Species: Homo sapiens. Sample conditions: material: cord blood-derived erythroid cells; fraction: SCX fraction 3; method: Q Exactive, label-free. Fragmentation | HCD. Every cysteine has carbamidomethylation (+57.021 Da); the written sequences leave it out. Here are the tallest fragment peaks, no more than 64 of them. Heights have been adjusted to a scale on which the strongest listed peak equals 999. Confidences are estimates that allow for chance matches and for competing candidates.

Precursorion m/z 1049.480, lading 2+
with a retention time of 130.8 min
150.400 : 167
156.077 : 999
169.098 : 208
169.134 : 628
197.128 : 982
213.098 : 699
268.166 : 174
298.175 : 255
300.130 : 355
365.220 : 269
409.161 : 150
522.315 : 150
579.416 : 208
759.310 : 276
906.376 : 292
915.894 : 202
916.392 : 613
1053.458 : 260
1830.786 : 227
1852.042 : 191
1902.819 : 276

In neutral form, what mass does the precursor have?
2096.945 Da, where the mass equals 2 times (m/z − 1.00728).

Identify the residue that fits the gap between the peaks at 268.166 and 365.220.
The spacing of 97.054 matches proline (P), whose residue mass is 97.053.

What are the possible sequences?
- VPAPVTMDSFFFGCELSGH - 90%

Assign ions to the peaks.
156.08 y1 | 197.13 b2 | 213.10 y2 | 169.13 a2 | 300.13 y3 | 906.38 y8 | 759.31 y7 | 365.22 b4 | 1053.46 y9 | 298.18 int. PVT | 1830.79 y16 | 169.10 int. PA | 915.89 y16 2+ | 268.17 b3

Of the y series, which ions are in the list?
y1, y2, y3, y7, y8, y9 and y16.